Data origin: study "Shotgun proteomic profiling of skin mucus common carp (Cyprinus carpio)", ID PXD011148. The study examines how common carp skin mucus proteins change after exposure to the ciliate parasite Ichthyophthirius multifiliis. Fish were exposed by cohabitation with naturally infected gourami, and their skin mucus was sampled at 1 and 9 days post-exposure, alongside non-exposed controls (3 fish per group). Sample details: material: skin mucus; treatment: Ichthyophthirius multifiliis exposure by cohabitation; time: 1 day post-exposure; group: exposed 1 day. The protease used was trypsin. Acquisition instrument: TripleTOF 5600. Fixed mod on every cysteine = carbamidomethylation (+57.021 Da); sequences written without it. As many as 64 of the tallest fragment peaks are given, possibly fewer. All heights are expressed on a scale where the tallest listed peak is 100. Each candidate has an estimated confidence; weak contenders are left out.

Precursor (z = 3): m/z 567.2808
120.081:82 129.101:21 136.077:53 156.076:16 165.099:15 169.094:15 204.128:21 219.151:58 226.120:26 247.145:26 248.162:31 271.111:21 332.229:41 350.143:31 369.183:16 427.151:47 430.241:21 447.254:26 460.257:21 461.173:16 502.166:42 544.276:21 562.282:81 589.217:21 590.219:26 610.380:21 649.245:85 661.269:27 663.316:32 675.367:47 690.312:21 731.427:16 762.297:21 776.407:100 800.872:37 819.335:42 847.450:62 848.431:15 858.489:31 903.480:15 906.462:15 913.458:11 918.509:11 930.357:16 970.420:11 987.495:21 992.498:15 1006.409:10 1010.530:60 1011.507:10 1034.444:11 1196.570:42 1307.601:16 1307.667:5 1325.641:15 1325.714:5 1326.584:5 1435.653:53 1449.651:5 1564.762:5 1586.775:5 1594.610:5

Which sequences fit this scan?
1. VFQEGEYATLDDKGK (0.99)

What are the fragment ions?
{"776.407": "y7+", "120.081": "immonium F", "562.282": "y5+", "847.450": "y8+", "1010.530": "y9+", "219.151": "a2+", "136.077": "immonium Y", "1435.653": "y13-H2O+", "675.367": "y6+", "1196.570": "y11+", "332.229": "y3+", "800.872": "y14++", "663.316": "y12++", "447.254": "y4+", "247.145": "b2+", "129.101": "y1-H2O+", "690.312": "b6+", "544.276": "y5-H2O+", "1307.601": "y12-H2O+", "1325.641": "y12+", "992.498": "y9-H2O+"}

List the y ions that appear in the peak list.
y3, y4, y5, y6, y7, y8, y9, y11, y12 and y14.

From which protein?
Epidermal differentiation-specific protein-like (LOC122140454, A0A9Q9XE92), residues 59 to 73; it is shared, with other genes numbering 1.

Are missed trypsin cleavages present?
The number of missed sites is 1: after K13.